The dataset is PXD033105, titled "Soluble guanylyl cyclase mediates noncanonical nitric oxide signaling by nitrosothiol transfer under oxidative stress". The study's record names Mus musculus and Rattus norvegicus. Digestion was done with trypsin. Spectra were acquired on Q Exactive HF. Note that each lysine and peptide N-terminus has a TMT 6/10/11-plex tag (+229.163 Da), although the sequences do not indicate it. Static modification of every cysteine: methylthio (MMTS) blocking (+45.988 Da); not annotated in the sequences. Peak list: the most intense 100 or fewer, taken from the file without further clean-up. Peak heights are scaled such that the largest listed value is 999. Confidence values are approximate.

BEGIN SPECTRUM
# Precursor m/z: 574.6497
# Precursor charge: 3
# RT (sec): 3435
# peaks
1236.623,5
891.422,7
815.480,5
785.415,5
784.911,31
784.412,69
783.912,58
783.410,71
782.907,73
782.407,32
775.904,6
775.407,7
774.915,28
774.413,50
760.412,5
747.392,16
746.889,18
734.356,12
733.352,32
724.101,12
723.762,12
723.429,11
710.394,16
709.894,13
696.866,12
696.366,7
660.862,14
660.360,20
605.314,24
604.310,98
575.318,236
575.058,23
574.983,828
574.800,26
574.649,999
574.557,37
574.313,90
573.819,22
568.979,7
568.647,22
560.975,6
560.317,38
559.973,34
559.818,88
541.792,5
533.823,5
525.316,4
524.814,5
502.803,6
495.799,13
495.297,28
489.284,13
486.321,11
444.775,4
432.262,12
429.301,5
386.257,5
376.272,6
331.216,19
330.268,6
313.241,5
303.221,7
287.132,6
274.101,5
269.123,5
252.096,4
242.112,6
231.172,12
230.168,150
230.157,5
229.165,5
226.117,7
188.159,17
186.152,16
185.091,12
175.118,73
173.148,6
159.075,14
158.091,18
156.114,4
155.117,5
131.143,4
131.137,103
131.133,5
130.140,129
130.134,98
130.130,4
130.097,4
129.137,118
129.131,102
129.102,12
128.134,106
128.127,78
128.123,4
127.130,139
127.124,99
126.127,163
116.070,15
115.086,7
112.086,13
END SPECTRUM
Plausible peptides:
1. TTGDETGAKVER (confidence 99%)
Molecular formula: C66[13C]8H126N18[15N]2O26
Calculated mass: 1720.9361 Da
Precursor mass error: -5.1 ppm
Cleavages seen: 10 of 11
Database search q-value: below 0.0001
Observed mass: 1720.927 Da
Residues the ladder does not order: A8-K9
Fragment annotation:
- 175.118: y1
- 444.775: y6^2+
- 495.297: y7^2+
- 559.818: y8^2+
- 696.366: y11^2+
- 331.216: b1
- 432.262: b2
- 489.284: b3
- 604.310: b4
- 733.352: b5
- 891.422: b7
- 660.360: b9^2+
- 709.894: b10^2+
- 774.413: b11^2+
- 158.091: y1-NH3
- 287.132: y2-NH3
- 303.221: a1
- 568.647: precursor-H2O^3+
- 574.649: precursor^3+
- 159.075: int. TG
- 274.101: int. TGD
- 429.301: int. AK
- 486.321: int. GAK
- 112.086: Imm-R-NH3
- 230.168: cleaved tag
- 126.127: reporter
- 127.124: reporter
- 127.130: reporter
- 128.123: reporter
- 128.127: reporter
- 128.134: reporter
- 129.131: reporter
- 129.137: reporter
- 130.130: reporter
- 130.134: reporter
- 130.140: reporter
- 131.133: reporter
- 131.137: reporter
- 131.143: reporter
- 231.172: cleaved tag iso1
- 495.799: y7^2+ iso1
- 560.317: y8^2+ iso1
- 568.979: precursor-H2O^3+ iso1
- 574.983: precursor^3+ iso1
- 575.318: precursor^3+ iso2
- 605.314: b4 iso1
- 660.862: b9^2+ iso1
- 696.866: y11^2+ iso1
- 710.394: b10^2+ iso1
- 734.356: b5 iso1
- 774.915: b11^2+ iso1